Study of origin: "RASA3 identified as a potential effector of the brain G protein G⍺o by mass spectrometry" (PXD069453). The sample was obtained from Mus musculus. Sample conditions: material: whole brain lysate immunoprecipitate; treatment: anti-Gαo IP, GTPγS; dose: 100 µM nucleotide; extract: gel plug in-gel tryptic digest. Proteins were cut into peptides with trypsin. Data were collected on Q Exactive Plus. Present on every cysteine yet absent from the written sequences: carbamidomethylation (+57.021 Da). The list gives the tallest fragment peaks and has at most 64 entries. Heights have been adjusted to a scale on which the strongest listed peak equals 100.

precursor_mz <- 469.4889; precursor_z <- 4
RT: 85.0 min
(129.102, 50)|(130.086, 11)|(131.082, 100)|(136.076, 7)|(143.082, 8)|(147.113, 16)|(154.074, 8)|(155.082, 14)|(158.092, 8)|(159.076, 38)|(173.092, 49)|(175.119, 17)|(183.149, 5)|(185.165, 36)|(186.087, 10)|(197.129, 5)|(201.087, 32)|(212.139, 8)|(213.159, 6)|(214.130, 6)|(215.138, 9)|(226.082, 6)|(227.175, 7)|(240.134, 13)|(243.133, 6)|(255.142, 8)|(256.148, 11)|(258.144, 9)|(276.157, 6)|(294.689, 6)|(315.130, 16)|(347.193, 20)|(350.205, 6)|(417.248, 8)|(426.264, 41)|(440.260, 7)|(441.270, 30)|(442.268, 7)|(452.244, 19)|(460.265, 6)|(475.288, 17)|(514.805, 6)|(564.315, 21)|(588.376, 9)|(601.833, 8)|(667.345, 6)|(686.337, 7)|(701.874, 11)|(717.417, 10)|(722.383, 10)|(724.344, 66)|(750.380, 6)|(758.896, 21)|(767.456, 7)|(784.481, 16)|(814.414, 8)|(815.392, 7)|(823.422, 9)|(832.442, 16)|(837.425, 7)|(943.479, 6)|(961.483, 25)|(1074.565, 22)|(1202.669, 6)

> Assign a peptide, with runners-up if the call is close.
  SAAENAEKIEDELKAEK (99%)

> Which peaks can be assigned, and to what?
y1 (147.113), y2 (276.157), y3 (347.193), y4 (475.288), y5 (588.376), y5++ (294.689), y6 (717.417), y7 (832.442), y8 (961.483), y9 (1074.565), y10 (1202.669), y10++ (601.833), y12++ (701.874), y13++ (758.896), y14++ (823.422), b2 (159.076), y1-H2O (129.102), y1-NH3 (130.086), y2-H2O (258.144), y6-H2O++ (350.205), y8-H2O (943.479), y13-NH3++ (750.380), a2 (131.082), internal-AEN (315.130), internal-AEKI (442.268)

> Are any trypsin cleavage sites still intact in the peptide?
2 skipped, after K8 and K14.